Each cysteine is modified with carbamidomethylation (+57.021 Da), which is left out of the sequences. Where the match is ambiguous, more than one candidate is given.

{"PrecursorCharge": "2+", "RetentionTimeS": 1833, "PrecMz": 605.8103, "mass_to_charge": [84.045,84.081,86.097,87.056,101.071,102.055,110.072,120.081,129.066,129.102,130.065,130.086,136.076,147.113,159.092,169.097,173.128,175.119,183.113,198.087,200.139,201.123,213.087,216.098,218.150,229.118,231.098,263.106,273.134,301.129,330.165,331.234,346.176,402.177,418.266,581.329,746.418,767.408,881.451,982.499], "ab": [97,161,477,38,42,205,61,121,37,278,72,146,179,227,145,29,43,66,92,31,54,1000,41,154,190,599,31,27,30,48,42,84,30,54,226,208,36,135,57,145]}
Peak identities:
  147.113 y1
  218.150 y2
  331.234 y3
  418.266 y4
  581.329 y5
  767.408 y6
  881.451 y7
  982.499 y8
  229.118 b2
  330.165 b3
  129.102 y1-H2O
  130.086 y1-NH3
  200.139 y2-H2O
  201.123 a2
  198.087 internal TN-H2O
  213.087 internal ET-H2O
  216.098 internal TN
  231.098 internal ET
  273.134 internal NW-CO
  301.129 internal NW
  402.177 internal TNW
  84.045 immonium E-H2O
  84.081 immonium K-NH3
  86.097 immonium L/I
  87.056 immonium N
  102.055 immonium E
  136.076 immonium Y
  159.092 immonium W
Matches:
- VETNWYSLAK: confident
PTMs: none
Monoisotopic mass: 1209.6030 Da
Error: +2.5 ppm
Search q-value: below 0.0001
Protein: Stringent starvation protein A (sspA, B6ELJ0)
Protein positions: 106-115
Order not fixed by the main ion series: V1-E2

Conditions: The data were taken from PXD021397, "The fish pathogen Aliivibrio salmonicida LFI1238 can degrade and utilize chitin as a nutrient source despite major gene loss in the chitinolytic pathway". In terms of species, the sample is from Aliivibrio salmonicida LFI1238. Sample conditions: strain: LFI1238; medium: minimal medium with 1% beta-chitin as sole carbon source; time: mid-exponential phase. For digestion, trypsin was used. Tandem mass spectra were obtained on Q Exactive by means of HCD fragmentation.